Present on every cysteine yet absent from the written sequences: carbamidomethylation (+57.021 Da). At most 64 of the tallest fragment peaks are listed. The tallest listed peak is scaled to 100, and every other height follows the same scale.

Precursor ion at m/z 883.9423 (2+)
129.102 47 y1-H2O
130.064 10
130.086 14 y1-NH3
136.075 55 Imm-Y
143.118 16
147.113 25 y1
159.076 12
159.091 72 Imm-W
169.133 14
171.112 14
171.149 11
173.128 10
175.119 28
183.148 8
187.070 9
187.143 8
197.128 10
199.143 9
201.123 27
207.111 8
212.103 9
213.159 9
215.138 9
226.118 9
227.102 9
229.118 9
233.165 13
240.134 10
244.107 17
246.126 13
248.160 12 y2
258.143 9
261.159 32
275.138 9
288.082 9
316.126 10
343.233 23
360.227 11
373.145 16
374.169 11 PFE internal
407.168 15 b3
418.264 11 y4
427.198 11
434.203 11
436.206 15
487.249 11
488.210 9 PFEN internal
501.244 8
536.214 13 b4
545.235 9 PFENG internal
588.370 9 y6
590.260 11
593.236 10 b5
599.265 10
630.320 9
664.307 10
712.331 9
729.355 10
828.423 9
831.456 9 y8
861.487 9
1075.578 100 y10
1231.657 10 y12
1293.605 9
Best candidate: YGWEGVPFENGIAVTK (confidence 99%)
PTMs: none; Precursor error: +1.4 ppm; Matched intensity: 43%; Backbone bonds with an ion: 9 of 15; Protein match: Uncharacterized protein (PTTT1_LOCUS34, A0A8J9RYH5); Protein positions: 179-194; Taxon: Phaeodactylum tricornutum; Precursor neutral mass: 1765.870 Da

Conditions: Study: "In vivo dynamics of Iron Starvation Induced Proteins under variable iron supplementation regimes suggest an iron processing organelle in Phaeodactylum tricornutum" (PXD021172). Sample species: Phaeodactylum tricornutum. Cells grown in Mf medium, then 3 days iron-deficient ± 1 µM Ga(III)-DFCH; sonication with digitonin, acetone precipitation, trypsin digestion, ZipTip desalting; nanoLC C18 50 cm, 2 h gradient, Q Exactive Plus, HCD Top20 DDA. Experimental condition: material: cells. enzyme=trypsin. Spectra were acquired on Q Exactive Plus.